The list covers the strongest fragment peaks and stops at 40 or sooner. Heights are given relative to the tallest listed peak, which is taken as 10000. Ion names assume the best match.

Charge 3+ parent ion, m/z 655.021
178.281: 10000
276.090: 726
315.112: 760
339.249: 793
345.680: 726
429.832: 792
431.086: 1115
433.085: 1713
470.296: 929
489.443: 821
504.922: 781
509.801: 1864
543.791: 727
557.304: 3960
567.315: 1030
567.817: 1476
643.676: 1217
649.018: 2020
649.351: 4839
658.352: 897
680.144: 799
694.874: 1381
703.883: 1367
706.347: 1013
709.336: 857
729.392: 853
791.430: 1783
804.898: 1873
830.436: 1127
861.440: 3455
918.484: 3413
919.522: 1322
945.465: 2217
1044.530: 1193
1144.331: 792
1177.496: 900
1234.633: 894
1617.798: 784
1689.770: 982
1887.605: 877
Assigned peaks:
y5: 557.304
y6: 658.352
y7: 729.392
y8: 830.436
y9: 945.465
y10: 1044.530
y15^2: 804.898
y16^2: 861.440
b4: 470.296
b7: 791.430
b8: 919.522
b9^2: 509.801
b10^2: 567.315
b13^2: 703.883
b13-H2O^2: 694.874
prec-H2O^3: 649.018
prec-NH3^3: 649.351
Putative peptide: KLLDGTYKVDTATPANQK, 99%
Mods: none; Chemical formula: C86H143N23O29; Monoisotopic mass: 1962.0422 Da; Intensity explained: 49%; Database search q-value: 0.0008; Source protein: Flagellin (hag, P02968); Position in protein: 136-153; Protein's organism: Bacillus subtilis; Residues the ladder does not order: K1-L2, G5-Y7, P14-K18

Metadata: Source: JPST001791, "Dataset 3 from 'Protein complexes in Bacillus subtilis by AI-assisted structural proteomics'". The specimen is from Bacillus subtilis subsp. subtilis str. 168. Protease for the digest: trypsin. Spectra were acquired on Orbitrap Fusion Lumos.